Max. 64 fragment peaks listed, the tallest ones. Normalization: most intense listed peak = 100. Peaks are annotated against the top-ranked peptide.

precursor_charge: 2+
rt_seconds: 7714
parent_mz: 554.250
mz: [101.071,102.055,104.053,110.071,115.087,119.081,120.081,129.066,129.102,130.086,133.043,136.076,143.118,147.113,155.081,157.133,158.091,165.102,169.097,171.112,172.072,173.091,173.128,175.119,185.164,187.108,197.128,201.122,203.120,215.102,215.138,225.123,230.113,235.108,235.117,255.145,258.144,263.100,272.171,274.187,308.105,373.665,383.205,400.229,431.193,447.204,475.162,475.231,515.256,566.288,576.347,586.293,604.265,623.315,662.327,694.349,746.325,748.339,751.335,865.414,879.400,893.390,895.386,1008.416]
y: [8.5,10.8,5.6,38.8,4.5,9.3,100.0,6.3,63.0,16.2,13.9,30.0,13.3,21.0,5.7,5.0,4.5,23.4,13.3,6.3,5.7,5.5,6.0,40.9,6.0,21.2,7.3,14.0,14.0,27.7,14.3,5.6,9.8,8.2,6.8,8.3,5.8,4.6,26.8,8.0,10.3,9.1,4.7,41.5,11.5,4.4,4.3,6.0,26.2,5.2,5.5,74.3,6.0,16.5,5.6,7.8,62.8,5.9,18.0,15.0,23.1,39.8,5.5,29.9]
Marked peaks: 175.119 = y1, 272.171 = y2, 400.229 = y3, 515.256 = y4, 586.293 = y5, 746.325 = y6, 373.665 = y6++, 893.390 = y7, 447.204 = y7++, 1008.416 = y8, 215.102 = b2, 158.091 = y1-NH3, 255.145 = y2-NH3, 383.205 = y3-NH3, 187.108 = a2, 235.108 = int(DF-CO), 263.100 = int(DF), 308.105 = int(FC[+57.0215]), 475.162 = int(C[+57.0215]ADQ), 101.071 = imm. Q, 120.081 = imm. F, 133.043 = imm. C(cam)
Interpretation: VDFC[+57.0215]ADQPR
P(correct): 99%
Other candidates: none close
Monoisotopic mass: 1106.4815 Da; Species: Homo sapiens

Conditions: Derived from Homo sapiens. Sample conditions: material: ejaculated spermatozoa. Proteolysis was carried out with trypsin. Fragmentation was done with HCD.